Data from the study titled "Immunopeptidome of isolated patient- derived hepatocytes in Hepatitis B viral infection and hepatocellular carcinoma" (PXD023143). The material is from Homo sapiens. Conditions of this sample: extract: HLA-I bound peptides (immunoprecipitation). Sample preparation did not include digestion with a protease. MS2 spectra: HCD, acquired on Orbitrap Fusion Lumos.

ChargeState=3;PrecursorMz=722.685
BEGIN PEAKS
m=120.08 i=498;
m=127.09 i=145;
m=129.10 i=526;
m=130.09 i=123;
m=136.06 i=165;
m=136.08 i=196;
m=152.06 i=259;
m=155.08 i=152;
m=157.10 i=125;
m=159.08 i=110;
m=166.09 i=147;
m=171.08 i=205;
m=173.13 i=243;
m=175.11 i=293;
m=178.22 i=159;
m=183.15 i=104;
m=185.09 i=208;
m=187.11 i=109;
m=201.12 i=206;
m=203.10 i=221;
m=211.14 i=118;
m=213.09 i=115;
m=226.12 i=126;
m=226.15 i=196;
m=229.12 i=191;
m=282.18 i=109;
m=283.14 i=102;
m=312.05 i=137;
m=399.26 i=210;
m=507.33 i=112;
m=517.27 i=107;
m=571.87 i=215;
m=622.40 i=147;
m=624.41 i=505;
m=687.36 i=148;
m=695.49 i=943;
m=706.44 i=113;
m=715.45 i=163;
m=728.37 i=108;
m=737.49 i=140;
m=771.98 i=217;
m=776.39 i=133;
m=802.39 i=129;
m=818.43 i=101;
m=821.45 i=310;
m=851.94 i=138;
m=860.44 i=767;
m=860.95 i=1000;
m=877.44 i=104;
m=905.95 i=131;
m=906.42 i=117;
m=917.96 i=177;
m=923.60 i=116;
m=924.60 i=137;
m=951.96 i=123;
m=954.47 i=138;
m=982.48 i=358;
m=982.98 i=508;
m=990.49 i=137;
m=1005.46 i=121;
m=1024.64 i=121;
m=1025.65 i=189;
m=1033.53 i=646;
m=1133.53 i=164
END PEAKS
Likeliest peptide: TTEDPARSFQPDTGRIEVF
Confidence: probable
PTMs: none
Elemental formula: C94H144N26O33
Matched intensity: 41%
Backbone bonds with an ion: 7 of 18
From protein: Pyruvate carboxylase, mitochondrial (PC, P11498)
Residues: 379-397
Species: Homo sapiens
Precursor neutral mass: 2165.033 Da
Order taken from the database: P5-F9, P11-D12, T13-V18
Labelled peaks:
  120.08 imm F
  166.09 y1
  175.11 a2
  185.09 b2-H2O
  203.10 b2
  517.27 y9(2+)
  687.36 PARSFQ internal
  821.45 y7
  851.94 y15-NH3(2+)
  860.44 y15(2+)
  860.95 y15(2+) 13C
  917.96 y16(2+)
  982.48 y17(2+)
  982.98 y17(2+) 13C
  1005.46 b9
  1033.53 y9
  1133.53 b10